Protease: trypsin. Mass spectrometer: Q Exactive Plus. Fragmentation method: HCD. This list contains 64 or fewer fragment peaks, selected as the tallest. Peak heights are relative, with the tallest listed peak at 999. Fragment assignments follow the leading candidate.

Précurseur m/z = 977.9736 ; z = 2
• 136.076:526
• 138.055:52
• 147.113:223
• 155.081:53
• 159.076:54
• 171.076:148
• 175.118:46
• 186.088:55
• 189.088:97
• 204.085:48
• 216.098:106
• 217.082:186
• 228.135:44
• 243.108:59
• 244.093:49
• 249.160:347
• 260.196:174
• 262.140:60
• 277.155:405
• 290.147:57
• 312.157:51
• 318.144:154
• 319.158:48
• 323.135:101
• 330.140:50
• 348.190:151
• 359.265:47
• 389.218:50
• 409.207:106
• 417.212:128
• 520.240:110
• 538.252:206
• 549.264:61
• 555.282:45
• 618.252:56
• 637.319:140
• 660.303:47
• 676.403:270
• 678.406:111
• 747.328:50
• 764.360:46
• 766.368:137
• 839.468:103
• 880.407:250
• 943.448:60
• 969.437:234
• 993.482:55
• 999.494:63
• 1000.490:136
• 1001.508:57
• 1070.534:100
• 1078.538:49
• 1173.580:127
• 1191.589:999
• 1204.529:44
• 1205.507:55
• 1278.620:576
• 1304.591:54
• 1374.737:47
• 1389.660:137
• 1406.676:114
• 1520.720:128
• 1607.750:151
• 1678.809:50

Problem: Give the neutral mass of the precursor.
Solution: It is 1953.933 Da, since (m/z − 1.00728) × 2 gives that value.

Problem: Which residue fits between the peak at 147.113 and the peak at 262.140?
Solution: Subtraction gives 115.027, which matches the residue mass of aspartate (D) (115.027).

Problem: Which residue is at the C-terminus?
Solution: Lysine, i.e. K.

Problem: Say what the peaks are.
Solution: 136.076: Imm-Y; 147.113: y1; 159.076: internal-AS; 216.098: internal-QS; 228.135: internal-IN; 243.108: internal-NQ; 244.093: internal-NE; 249.160: a2; 262.140: y2; 277.155: b2; 330.140: internal-SNQ; 348.190: b3; 409.207: y3; 417.212: b4-18; 520.240: y4-18; 538.252: y4; 549.264: b5; 637.319: y5; 660.303: b6-17; 747.328: b7-17; 764.360: b7; 766.368: y6; 880.407: y7; 993.482: y8; 1173.580: y10-18; 1191.589: y10; 1278.620: y11; 1389.660: y12-17; 1406.676: y12; 1520.720: y13; 1607.750: y14; 1678.809: y15

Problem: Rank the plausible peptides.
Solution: YLASNQSPTINEVEFDK
Probability correct: 0.99
Close rivals: nothing close